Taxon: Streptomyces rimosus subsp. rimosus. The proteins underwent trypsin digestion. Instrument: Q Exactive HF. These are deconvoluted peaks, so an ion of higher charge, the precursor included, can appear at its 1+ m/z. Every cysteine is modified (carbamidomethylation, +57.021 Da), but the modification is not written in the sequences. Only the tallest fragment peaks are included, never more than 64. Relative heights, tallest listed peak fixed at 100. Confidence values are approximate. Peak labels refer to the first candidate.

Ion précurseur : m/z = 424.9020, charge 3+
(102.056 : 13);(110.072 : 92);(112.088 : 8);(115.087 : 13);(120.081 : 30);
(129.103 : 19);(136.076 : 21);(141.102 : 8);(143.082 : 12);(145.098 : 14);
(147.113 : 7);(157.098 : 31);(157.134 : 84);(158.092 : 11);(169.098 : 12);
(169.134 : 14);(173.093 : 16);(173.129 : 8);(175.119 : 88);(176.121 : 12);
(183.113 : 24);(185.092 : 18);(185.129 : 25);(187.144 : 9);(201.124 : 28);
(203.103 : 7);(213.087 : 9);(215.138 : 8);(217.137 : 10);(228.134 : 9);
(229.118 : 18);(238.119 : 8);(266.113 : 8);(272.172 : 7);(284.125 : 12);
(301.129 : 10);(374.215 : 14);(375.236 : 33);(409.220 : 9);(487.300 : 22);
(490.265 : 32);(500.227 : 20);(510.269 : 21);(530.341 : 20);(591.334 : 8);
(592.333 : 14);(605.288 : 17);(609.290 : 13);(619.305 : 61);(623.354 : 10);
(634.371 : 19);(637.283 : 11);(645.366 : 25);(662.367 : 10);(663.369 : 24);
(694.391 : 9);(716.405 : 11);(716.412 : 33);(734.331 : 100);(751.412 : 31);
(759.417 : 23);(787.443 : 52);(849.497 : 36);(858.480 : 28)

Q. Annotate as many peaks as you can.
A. 175.119 [y1]; 530.341 [y4]; 645.366 [y5]; 716.405 [y6]; 787.443 [y7]; 858.480 [y8]; 185.129 [b2]; 158.092 [y1-17]; 157.134 [a2]; 102.056 [imm(E)]; 112.088 [imm(R-17)]; 176.121 [y1 iso1]

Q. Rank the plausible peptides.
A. ALETAAADNLKR
Probability: 0.99

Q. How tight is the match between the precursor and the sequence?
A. The calculated value is m/z 424.9017, and the resulting error is +0.6 ppm.

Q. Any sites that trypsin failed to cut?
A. 1 skipped, after K11.

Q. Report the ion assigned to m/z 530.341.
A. The ion y4 gives the peak at m/z 530.341; it corresponds to the last 4 residues (NLKR), charge 1+.